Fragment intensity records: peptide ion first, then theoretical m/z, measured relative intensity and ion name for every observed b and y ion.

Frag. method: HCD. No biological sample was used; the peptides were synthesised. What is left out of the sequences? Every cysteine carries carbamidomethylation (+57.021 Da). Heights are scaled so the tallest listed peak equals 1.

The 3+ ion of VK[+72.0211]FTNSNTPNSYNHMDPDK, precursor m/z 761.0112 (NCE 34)
    147.113=0.35 <y1>
    262.140=0.15 <y2>
    300.192=0.84 <b2>
    303.134=0.10 <y5^2>
    359.193=1.00 <y3>
    447.260=0.18 <b3>
    474.219=0.14 <y4>
    548.308=0.07 <b4>
    605.260=0.07 <y5>
    610.754=0.03 <y10^2>
    659.280=0.19 <y11^2>
    662.351=0.04 <b5>
    709.804=0.04 <y12^2>
    742.319=0.12 <y6>
    810.341=0.06 <y14^2>
    856.362=0.12 <y7>
    867.363=0.05 <y15^2>
    917.887=0.06 <y16^2>
    1010.447=0.05 <b17^2>
    1019.425=0.09 <y8>
    1106.457=0.14 <y9>
    1220.500=0.11 <y10>
    1317.553=0.82 <y11>
    1418.600=0.10 <y12>
    1532.643=0.04 <y13>
    1619.675=0.03 <y14>

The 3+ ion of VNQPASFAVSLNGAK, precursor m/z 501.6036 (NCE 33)
    147.113=0.16 <y1>
    214.119=0.06 <b2>
    218.150=0.08 <y2>
    275.171=0.20 <y3>
    342.177=0.07 <b3>
    389.214=0.15 <y4>
    497.272=0.03 <y10^2>
    502.298=1.00 <y5>
    589.330=0.24 <y6>
    597.299=0.05 <b6>
    688.399=0.14 <y7>
    744.367=0.03 <b7>
    759.436=0.03 <y8>

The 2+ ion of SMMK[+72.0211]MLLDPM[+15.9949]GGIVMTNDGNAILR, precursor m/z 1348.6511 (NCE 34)
    175.119=0.28 <y1>
    219.080=0.14 <b2>
    288.203=0.26 <y2>
    350.120=0.15 <b3>
    550.236=0.36 <b4>
    643.389=1.00 <y6>
    681.277=0.15 <b5>
    758.416=0.12 <y7>
    872.458=0.12 <y8>
    1674.830=0.20 <y16>